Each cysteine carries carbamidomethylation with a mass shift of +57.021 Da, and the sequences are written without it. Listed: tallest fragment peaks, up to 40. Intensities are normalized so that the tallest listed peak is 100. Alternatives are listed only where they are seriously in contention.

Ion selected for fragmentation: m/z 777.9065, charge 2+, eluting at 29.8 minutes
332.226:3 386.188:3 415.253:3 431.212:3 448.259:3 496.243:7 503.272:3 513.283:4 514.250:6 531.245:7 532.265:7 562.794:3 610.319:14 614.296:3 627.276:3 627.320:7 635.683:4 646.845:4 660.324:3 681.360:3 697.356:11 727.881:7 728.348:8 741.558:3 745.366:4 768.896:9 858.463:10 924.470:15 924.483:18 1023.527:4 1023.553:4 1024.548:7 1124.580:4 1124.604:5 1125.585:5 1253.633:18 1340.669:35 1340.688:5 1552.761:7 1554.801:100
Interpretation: TLSETVNLSYDKGK, confident
Mods: none
Molecular formula: C67H111N17O25
Precursor mass error: +3.0 ppm
Bond coverage: 9 of 13
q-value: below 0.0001
Organism: Chryseobacterium nematophagum
Neutral mass: 1553.798 Da
Peak assignments:
332.226 3 y3
386.188 3 none
415.253 3 none
431.212 3 b4
448.259 3 none
496.243 7 none
503.272 3 y9-H2O(2+)
513.283 4 none
514.250 6 b5-H2O
531.245 7 none
532.265 7 b5
562.794 3 y10(2+)
610.319 14 y5
614.296 3 none
627.276 3 none
627.320 7 y11(2+)
635.683 4 none
646.845 4 none
660.324 3 none
681.360 3 none
697.356 11 y6
727.881 7 none
728.348 8 b7-NH3
741.558 3 none
745.366 4 b7
768.896 9 p-H2O(2+)
858.463 10 b8
924.470 15 none
924.483 18 y8
1023.527 4 none
1023.553 4 y9
1024.548 7 none
1124.580 4 none
1124.604 5 y10
1125.585 5 none
1253.633 18 y11
1340.669 35 y12
1340.688 5 none
1552.761 7 none
1554.801 100 p

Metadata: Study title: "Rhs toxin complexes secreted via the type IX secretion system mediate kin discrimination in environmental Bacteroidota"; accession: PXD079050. The biological source of the sample is Chryseobacterium nematophagum. Proteins were proteolysed with trypsin. Recorded on timsTOF HT.